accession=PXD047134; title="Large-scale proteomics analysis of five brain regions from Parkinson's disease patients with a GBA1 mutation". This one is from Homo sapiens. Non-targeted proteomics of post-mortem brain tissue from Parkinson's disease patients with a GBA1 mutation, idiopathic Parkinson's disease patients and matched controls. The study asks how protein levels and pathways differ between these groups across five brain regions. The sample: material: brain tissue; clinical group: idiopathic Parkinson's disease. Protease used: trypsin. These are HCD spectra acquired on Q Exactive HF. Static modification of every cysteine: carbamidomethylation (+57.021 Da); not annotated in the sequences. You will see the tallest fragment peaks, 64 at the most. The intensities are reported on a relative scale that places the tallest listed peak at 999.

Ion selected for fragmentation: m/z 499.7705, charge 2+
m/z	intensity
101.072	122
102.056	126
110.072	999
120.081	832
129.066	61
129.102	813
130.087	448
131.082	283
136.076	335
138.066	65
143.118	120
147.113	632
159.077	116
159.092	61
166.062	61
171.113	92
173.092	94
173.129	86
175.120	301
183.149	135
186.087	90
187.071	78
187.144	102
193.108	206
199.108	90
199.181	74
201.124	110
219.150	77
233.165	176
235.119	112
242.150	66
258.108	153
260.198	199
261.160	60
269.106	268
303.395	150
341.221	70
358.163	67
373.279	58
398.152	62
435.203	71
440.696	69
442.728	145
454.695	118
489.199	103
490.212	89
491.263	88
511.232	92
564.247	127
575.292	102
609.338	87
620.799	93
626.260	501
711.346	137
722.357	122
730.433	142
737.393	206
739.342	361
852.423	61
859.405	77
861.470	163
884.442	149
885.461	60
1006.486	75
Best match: HMEIDIIK
Match confidence: 99%
Modified residues: none | Calculated mass: 997.5267 Da | Cleavages seen: 7 of 7 | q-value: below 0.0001 | Protein: Vacuolar protein sorting-associated protein 26B (VPS26B, Q4G0F5) | Location: 204-211
Marked peaks:
101.072	122	unassigned
102.056	126	E immonium
110.072	999	H immonium
120.081	832	unassigned
129.066	61	unassigned
129.102	813	y1-H2O
130.087	448	y1-NH3
131.082	283	unassigned
136.076	335	unassigned
138.066	65	unassigned
143.118	120	unassigned
147.113	632	y1
159.077	116	unassigned
159.092	61	unassigned
166.062	61	unassigned
171.113	92	unassigned
173.092	94	unassigned
173.129	86	unassigned
175.120	301	unassigned
183.149	135	unassigned
186.087	90	unassigned
187.071	78	unassigned
187.144	102	unassigned
193.108	206	unassigned
199.108	90	unassigned
199.181	74	unassigned
201.124	110	unassigned
219.150	77	unassigned
233.165	176	unassigned
235.119	112	unassigned
242.150	66	unassigned
258.108	153	unassigned
260.198	199	y2
261.160	60	unassigned
269.106	268	b2
303.395	150	unassigned
341.221	70	unassigned
358.163	67	internal EID
373.279	58	y3
398.152	62	b3
435.203	71	unassigned
440.696	69	unassigned
442.728	145	unassigned
454.695	118	unassigned
489.199	103	internal MEID
490.212	89	unassigned
491.263	88	parent-NH3²⁺
511.232	92	b4
564.247	127	unassigned
575.292	102	unassigned
609.338	87	unassigned
620.799	93	unassigned
626.260	501	b5
711.346	137	a6
722.357	122	unassigned
730.433	142	y6
737.393	206	unassigned
739.342	361	b6
852.423	61	b7
859.405	77	unassigned
861.470	163	y7
884.442	149	unassigned
885.461	60	unassigned
1006.486	75	unassigned